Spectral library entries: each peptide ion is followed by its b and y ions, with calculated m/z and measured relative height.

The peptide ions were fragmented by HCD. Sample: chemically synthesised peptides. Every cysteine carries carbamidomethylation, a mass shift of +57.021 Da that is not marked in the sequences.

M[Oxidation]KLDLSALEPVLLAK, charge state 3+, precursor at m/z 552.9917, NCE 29
<pre>
  {147.113, 11%} y1
  {218.150, 6%} y2
  {320.723, 29%} y6²⁺
  {331.234, 11%} y3
  {388.205, 7%} b7²⁺
  {444.318, 13%} y4
  {444.747, 5%} b8²⁺
  {504.249, 3%} b4
  {509.268, 2%} b9²⁺
  {543.386, 6%} y5
  {617.333, 9%} b5
  {640.439, 100%} y6
  {704.365, 12%} b6
  {769.482, 29%} y7
  {775.402, 59%} b7
  {882.566, 12%} y8
  {888.486, 15%} b8
  {953.603, 5%} y9
  {1017.529, 4%} b9
</pre>

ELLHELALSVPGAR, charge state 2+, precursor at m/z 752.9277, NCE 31
<pre>
  {175.119, 14%} y1
  {243.134, 25%} b2
  {303.178, 2%} y3
  {356.218, 1%} b3
  {400.230, 53%} y4
  {493.277, 30%} b4
  {499.299, 13%} y5
  {575.322, 91%} y11²⁺
  {586.331, 44%} y6
  {622.320, 37%} b5
  {631.864, 12%} y12²⁺
  {688.406, 3%} y13²⁺
  {699.415, 49%} y7
  {735.404, 21%} b6
  {770.452, 80%} y8
  {806.441, 18%} b7
  {883.536, 100%} y9
  {919.525, 9%} b8
  {1006.557, 2%} b9
  {1012.579, 98%} y10
  {1149.637, 35%} y11
  {1262.722, 7%} y12
</pre>

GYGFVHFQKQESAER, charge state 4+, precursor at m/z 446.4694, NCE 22
<pre>
  {221.092, 4%} b2
  {420.542, 3%} y10³⁺
  {453.565, 4%} y11³⁺
  {462.231, 2%} y4
  {502.588, 3%} y12³⁺
  {521.595, 100%} y13³⁺
  {561.781, 4%} y9²⁺
  {575.950, 1%} y14³⁺
  {591.273, 2%} y5
  {630.310, 5%} y10²⁺
  {679.844, 2%} y11²⁺
</pre>

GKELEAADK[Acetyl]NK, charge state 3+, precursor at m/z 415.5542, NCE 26
<pre>
  {147.113, 3%} y1
  {186.124, 11%} b2
  {216.134, 1%} y3²⁺
  {261.156, 21%} y2
  {273.648, 4%} y4²⁺
  {279.150, 4%} b5²⁺
  {309.166, 16%} y5²⁺
  {314.669, 6%} b6²⁺
  {315.166, 10%} b3
  {344.685, 4%} y6²⁺
  {428.250, 18%} b4
  {431.261, 31%} y3
  {530.269, 1%} y9²⁺
  {546.288, 100%} y4
  {557.293, 24%} b5
  {617.325, 59%} y5
  {628.330, 30%} b6
  {688.362, 30%} y6
  {699.367, 2%} b7
  {814.394, 1%} b8
</pre>

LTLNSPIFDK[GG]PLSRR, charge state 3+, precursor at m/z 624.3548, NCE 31
<pre>
  {175.119, 4%} y1
  {215.139, 20%} b2
  {435.767, 23%} y6²⁺
  {442.266, 1%} b4
  {493.281, 2%} y7²⁺
  {529.298, 1%} b5
  {566.815, 5%} y8²⁺
  {623.357, 3%} y9²⁺
  {628.389, 1%} y5
  {671.883, 57%} y10²⁺
  {715.399, 47%} y11²⁺
  {772.421, 83%} y12²⁺
  {828.963, 100%} y13²⁺
  {870.527, 10%} y6
  {879.487, 39%} y14²⁺
</pre>

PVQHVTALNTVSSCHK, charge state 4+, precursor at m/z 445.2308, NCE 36
<pre>
  {147.113, 5%} y1
  {197.128, 8%} b2
  {231.627, 5%} b4²⁺
  {266.121, 5%} y4²⁺
  {281.161, 6%} b5²⁺
  {284.172, 32%} y2
  {309.637, 6%} y5²⁺
  {325.187, 12%} b3
  {331.685, 17%} b6²⁺
  {367.203, 40%} b7²⁺
  {423.745, 11%} b8²⁺
  {444.202, 7%} y3
  {462.246, 28%} b4
  {480.767, 12%} b9²⁺
  {531.234, 14%} y4
  {561.314, 17%} b5
  {618.266, 100%} y5
  {662.362, 11%} b6
  {717.335, 10%} y6
  {733.399, 46%} b7
  {818.383, 3%} y7
  {846.483, 23%} b8
  {932.425, 1%} y8
  {960.526, 9%} b9
</pre>

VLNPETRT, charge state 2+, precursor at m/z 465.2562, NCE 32
<pre>
  {213.160, 35%} b2
  {302.158, 30%} y5²⁺
  {327.203, 9%} b3
  {359.180, 6%} y6²⁺
  {377.214, 18%} y3
  {506.257, 8%} y4
  {603.310, 100%} y5
  {717.353, 82%} y6
  {830.437, 12%} y7
</pre>

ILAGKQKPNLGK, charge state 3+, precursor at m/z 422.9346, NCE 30
<pre>
  {147.113, 20%} y1
  {204.134, 13%} y2
  {227.175, 15%} b2
  {456.785, 7%} y8²⁺
  {485.296, 28%} y9²⁺
  {520.814, 100%} y10²⁺
  {528.314, 24%} y5
  {577.356, 40%} y11²⁺
  {656.409, 10%} y6
  {784.468, 10%} y7
</pre>

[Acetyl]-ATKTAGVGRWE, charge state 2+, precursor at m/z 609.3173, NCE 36
<pre>
  {148.060, 1%} y1
  {215.103, 3%} b2
  {334.140, 7%} y2
  {343.198, 3%} b3
  {442.751, 2%} b9²⁺
  {444.245, 9%} b4
  {490.241, 2%} y3
  {502.270, 5%} y9²⁺
  {515.282, 2%} b5
  {547.262, 15%} y4
  {552.793, 2%} y10²⁺
  {646.331, 8%} y5
  {703.352, 43%} y6
  {728.394, 2%} b8
  {774.389, 65%} y7
  {875.437, 100%} y8
  {1003.532, 10%} y9
  {1104.580, 2%} y10
</pre>

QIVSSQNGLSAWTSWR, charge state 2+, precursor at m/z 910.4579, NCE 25
<pre>
  {175.119, 11%} y1
  {242.150, 47%} b2
  {341.218, 37%} b3
  {361.198, 16%} y2
  {448.230, 26%} y3
  {549.278, 53%} y4
  {735.357, 47%} y5
  {740.352, 16%} y13²⁺
  {757.384, 5%} b7
  {789.887, 26%} y14²⁺
  {806.394, 32%} y6
  {846.429, 5%} y15²⁺
  {893.426, 100%} y7
  {927.489, 11%} b9
  {1006.510, 11%} y8
  {1063.532, 47%} y9
  {1177.575, 53%} y10
  {1305.633, 21%} y11
  {1392.666, 26%} y12
  {1479.698, 68%} y13
  {1578.766, 37%} y14
</pre>

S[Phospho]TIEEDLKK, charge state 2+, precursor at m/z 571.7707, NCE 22
<pre>
  {147.113, 24%} y1
  {269.053, 11%} b2
  {275.208, 12%} y2
  {382.137, 23%} b3
  {388.292, 19%} y3
  {437.748, 28%} y7²⁺
  {488.271, 35%} y8²⁺
  {503.319, 14%} y4
  {511.180, 6%} b4
  {632.361, 34%} y5
  {640.223, 4%} b5
  {755.250, 8%} b6
  {761.404, 100%} y6
  {874.488, 33%} y7
  {975.536, 5%} y8
  {996.429, 3%} b8
</pre>

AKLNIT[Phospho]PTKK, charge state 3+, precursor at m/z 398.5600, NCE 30
<pre>
  {147.113, 66%} y1
  {200.139, 50%} b2
  {237.158, 40%} y4²⁺
  {275.208, 25%} y2
  {313.223, 7%} b3
  {376.255, 24%} y3
  {427.266, 55%} b4
  {473.308, 100%} y4
  {497.770, 6%} y8²⁺
  {540.350, 17%} b5
  {654.322, 5%} y5
  {881.449, 5%} y7
</pre>